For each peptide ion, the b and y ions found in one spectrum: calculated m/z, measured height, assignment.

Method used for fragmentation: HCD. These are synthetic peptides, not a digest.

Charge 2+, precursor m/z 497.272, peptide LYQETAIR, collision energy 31
175.119 : 263 [y1];
230.648 : 19 [y4++];
277.155 : 146 [b2];
288.203 : 71 [y2];
359.198 : 59 [y6++];
359.240 : 80 [y3];
405.213 : 54 [b3];
440.730 : 5 [y7++];
460.288 : 212 [y4];
534.256 : 8 [b4];
589.330 : 437 [y5];
635.304 : 4 [b5];
717.389 : 999 [y6];
819.425 : 1 [b7];
880.452 : 193 [y7]

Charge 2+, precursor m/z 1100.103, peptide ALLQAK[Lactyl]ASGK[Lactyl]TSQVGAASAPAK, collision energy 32
147.113 : 426 [y1];
185.128 : 821 [b2];
298.213 : 119 [b3];
315.203 : 999 [y3];
386.240 : 486 [y4];
426.271 : 389 [b4];
497.308 : 300 [b5];
615.346 : 205 [y7];
672.367 : 954 [y8];
697.424 : 332 [b6];
768.461 : 286 [b7];
943.005 : 502 [b19++];
951.500 : 323 [y19++];
1087.574 : 231 [y12];
1344.712 : 79 [y14];
1431.744 : 562 [y15];
1502.781 : 305 [y16];
1773.934 : 100 [y18]

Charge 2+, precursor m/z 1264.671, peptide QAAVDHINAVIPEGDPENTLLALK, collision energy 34
147.113 : 256 [y1];
200.103 : 105 [b2];
260.197 : 336 [y2];
271.140 : 152 [b3];
331.234 : 315 [y3];
444.318 : 321 [y4];
485.235 : 107 [b5];
557.402 : 210 [y5];
622.294 : 565 [b6];
658.450 : 102 [y6];
735.378 : 475 [b7];
772.493 : 154 [y7];
849.421 : 171 [b8];
920.458 : 532 [b9];
998.588 : 999 [y9];
1019.527 : 641 [b10];
1132.611 : 939 [b11];
1396.732 : 920 [y13];
1509.816 : 181 [y14];
1793.964 : 125 [y17]

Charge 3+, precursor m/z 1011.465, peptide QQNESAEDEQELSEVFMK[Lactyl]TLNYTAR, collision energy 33
175.119 : 250 [y1];
246.156 : 174 [y2];
257.124 : 82 [b2];
347.204 : 243 [y3];
500.210 : 69 [b4];
510.267 : 297 [y4];
519.783 : 55 [y8++];
587.242 : 80 [b5];
624.310 : 606 [y5];
658.279 : 144 [b6];
737.394 : 357 [y6];
787.322 : 207 [b7];
838.442 : 862 [y7];
902.349 : 165 [b8];
1031.391 : 155 [b9];
1038.558 : 670 [y8];
1159.450 : 106 [b10];
1169.598 : 520 [y9];
1288.492 : 250 [b11];
1316.667 : 999 [y10];
1415.735 : 224 [y11];
1544.778 : 93 [y12];
1631.810 : 192 [y13]

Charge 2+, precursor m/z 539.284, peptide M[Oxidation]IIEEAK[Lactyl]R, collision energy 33
175.119 : 102 [y1];
261.127 : 230 [b2];
374.211 : 147 [b3];
375.235 : 25 [y2];
409.224 : 16 [y6++];
446.272 : 145 [y3];
503.253 : 9 [b4];
575.315 : 216 [y4];
704.357 : 630 [y5];
817.441 : 999 [y6];
930.525 : 91 [y7]

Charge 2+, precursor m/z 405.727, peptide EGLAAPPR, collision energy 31
175.119 : 646 [y1];
187.071 : 230 [b2];
220.634 : 40 [y4++];
272.172 : 287 [y2];
300.155 : 170 [b3];
312.695 : 28 [y6++];
369.224 : 999 [y3];
440.262 : 541 [y4];
511.299 : 566 [y5];
624.383 : 73 [y6];
681.404 : 37 [y7]

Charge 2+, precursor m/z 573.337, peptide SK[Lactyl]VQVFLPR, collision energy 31
175.119 : 611 [y1];
258.145 : 126 [b4++];
266.666 : 32 [y4++];
272.172 : 557 [y2];
288.155 : 998 [b2];
307.679 : 11 [b5++];
316.200 : 43 [y5++];
381.213 : 90 [b6++];
385.256 : 232 [y3];
387.224 : 349 [b3];
486.282 : 4 [b8++];
515.282 : 210 [b4];
532.324 : 467 [y4];
631.393 : 414 [y5];
759.451 : 750 [y6];
858.520 : 999 [y7];
874.503 : 33 [b7];
1058.636 : 8 [y8]

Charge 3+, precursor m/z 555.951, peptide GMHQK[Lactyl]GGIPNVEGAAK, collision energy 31
147.113 : 143 [y1];
218.150 : 58 [y2];
287.663 : 9 [y6++];
289.187 : 38 [y3];
326.128 : 78 [b3];
346.208 : 140 [y4];
393.211 : 999 [y8++];
441.219 : 74 [b8++];
449.753 : 18 [y9++];
475.251 : 169 [y5];
489.745 : 6 [b9++];
574.320 : 208 [y6];
596.301 : 44 [b11++];
654.303 : 142 [b5];
688.362 : 223 [y7];
711.324 : 136 [b6];
768.346 : 699 [b7];
785.415 : 909 [y8];
881.430 : 433 [b8];
898.499 : 7 [y9]

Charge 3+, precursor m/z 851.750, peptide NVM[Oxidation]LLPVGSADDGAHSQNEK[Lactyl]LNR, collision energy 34
175.119 : 173 [y1];
214.119 : 190 [b2];
289.162 : 75 [y2];
361.154 : 947 [b3];
402.246 : 100 [y3];
474.238 : 398 [b4];
587.322 : 99 [b5];
599.302 : 104 [y9++];
602.362 : 157 [y4];
663.331 : 138 [y11++];
720.845 : 79 [y12++];
731.405 : 38 [y5];
778.358 : 80 [y13++];
813.877 : 71 [y14++];
845.448 : 134 [y6];
857.393 : 58 [y15++];
885.904 : 313 [y16++];
935.438 : 131 [y17++];
973.506 : 144 [y7];
976.444 : 29 [b19++];
983.964 : 999 [y18++];
998.534 : 26 [b10];
1040.506 : 97 [y19++];
1060.538 : 499 [y8];
1197.597 : 348 [y9];
1268.634 : 50 [y10];
1325.656 : 273 [y11];
1440.683 : 182 [y12];
1555.710 : 97 [y13];
1626.747 : 51 [y14];
1713.779 : 31 [y15];
1770.800 : 85 [y16];
1869.869 : 29 [y17];
1966.921 : 35 [y18]

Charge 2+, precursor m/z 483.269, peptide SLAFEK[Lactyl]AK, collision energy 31
147.113 : 155 [y1];
201.123 : 796 [b2];
218.150 : 54 [y2];
272.160 : 159 [b3];
347.692 : 35 [y5++];
410.216 : 12 [b7++];
418.266 : 159 [y3];
439.753 : 5 [y7++];
547.309 : 193 [y4];
548.271 : 138 [b5];
694.377 : 229 [y5];
748.388 : 8 [b6];
765.414 : 999 [y6];
819.425 : 31 [b7];
878.498 : 13 [y7]

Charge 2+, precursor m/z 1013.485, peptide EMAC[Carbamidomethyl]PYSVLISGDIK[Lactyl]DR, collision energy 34
175.119 : 457 [y1];
261.090 : 234 [b2];
290.146 : 55 [y2];
332.127 : 194 [b3];
490.262 : 107 [y3];
603.346 : 592 [y4];
718.373 : 35 [y5];
775.394 : 274 [y6];
862.427 : 914 [y7];
975.511 : 542 [y8];
1088.595 : 955 [y9];
1187.663 : 323 [y10];
1274.695 : 515 [y11];
1437.758 : 125 [y12];
1534.811 : 999 [y13]